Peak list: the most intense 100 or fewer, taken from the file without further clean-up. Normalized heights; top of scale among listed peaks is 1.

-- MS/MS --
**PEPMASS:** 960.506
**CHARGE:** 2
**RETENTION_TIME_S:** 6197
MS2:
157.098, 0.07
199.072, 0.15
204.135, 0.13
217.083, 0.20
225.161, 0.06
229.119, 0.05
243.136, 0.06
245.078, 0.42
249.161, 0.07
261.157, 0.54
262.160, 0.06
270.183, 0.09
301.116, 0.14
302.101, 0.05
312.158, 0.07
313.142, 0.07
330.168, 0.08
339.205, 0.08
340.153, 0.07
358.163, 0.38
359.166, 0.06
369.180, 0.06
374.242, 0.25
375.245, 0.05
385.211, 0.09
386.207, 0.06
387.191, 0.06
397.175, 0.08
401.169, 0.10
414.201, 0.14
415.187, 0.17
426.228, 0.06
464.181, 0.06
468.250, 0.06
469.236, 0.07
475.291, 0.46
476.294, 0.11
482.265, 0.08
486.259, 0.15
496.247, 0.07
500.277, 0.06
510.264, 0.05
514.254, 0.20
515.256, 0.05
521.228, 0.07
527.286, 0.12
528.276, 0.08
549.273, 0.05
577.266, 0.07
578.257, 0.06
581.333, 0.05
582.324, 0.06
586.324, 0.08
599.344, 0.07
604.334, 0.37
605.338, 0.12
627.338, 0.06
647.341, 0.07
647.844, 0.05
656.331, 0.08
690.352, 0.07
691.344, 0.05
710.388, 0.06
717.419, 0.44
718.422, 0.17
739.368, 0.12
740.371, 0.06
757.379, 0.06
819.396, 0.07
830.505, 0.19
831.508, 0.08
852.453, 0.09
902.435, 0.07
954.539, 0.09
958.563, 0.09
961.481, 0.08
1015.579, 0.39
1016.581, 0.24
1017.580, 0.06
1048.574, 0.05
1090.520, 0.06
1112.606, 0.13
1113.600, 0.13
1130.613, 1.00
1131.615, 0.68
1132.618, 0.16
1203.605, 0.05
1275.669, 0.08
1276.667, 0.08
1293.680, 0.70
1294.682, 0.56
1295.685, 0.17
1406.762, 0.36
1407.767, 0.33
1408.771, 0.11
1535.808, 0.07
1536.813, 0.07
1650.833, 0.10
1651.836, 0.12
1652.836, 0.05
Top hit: VGLN(+0.98)ELYN(+0.98)GQILETIGGK
Estimated probability: 99%
Could also be: n/a
Modified residues: deamidation on N4 and deamidation on N8
Formula: C85H138N20O30
Calculated mass: 1918.9888 Da
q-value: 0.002
Protein's organism: Homo sapiens
Measured neutral mass: 1918.997 Da
Order not fixed by the main ion series: V1-G2, G17-K18
Fragment annotation:
m/z 157.098: b2
m/z 204.135: y2
m/z 217.083: int N(+0.98)E-CO
m/z 229.119: int LN(+0.98)
m/z 243.136: int EL
m/z 245.078: int N(+0.98)E
m/z 261.157: y3
m/z 262.160: y3 isotope
m/z 270.183: b3
m/z 301.116: int N(+0.98)GQ
m/z 340.153: int LN(+0.98)E-H2O
m/z 358.163: int LN(+0.98)E
m/z 359.166: int LN(+0.98)E isotope
m/z 374.242: y4
m/z 375.245: y4 isotope
m/z 385.211: b4
m/z 414.201: int N(+0.98)GQI
m/z 415.187: int GLN(+0.98)E
m/z 464.181: int YN(+0.98)GQ
m/z 475.291: y5
m/z 476.294: y5 isotope
m/z 486.259: a5
m/z 496.247: b5-H2O
m/z 514.254: b5
m/z 515.256: b5 isotope
m/z 521.228: int N(+0.98)ELY
m/z 586.324: y6-H2O
m/z 599.344: a6
m/z 604.334: y6
m/z 605.338: y6 isotope
m/z 627.338: b6
m/z 647.341: y12++
m/z 647.844: y12++ isotope
m/z 717.419: y7
m/z 718.422: y7 isotope
m/z 830.505: y8
m/z 831.508: y8 isotope
m/z 958.563: y9
m/z 1015.579: y10
m/z 1016.581: y10 isotope
m/z 1017.580: y10 2nd isotope
m/z 1090.520: b10
m/z 1112.606: y11-H2O
m/z 1113.600: y11-H2O isotope
m/z 1130.613: y11
m/z 1131.615: y11 isotope
m/z 1132.618: y11 2nd isotope
m/z 1203.605: b11
m/z 1275.669: y12-H2O
m/z 1276.667: y12-H2O isotope
m/z 1293.680: y12
m/z 1294.682: y12 isotope
m/z 1295.685: y12 2nd isotope
m/z 1406.762: y13
m/z 1407.767: y13 isotope
m/z 1408.771: y13 2nd isotope
m/z 1535.808: y14
m/z 1536.813: y14 isotope
m/z 1650.833: y15
m/z 1651.836: y15 isotope
m/z 1652.836: y15 2nd isotope

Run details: The sample is from Homo sapiens. Recorded for this sample: material: decellularized lung tissue. Protease used: trypsin. Acquisition: HCD on Orbitrap Fusion Lumos.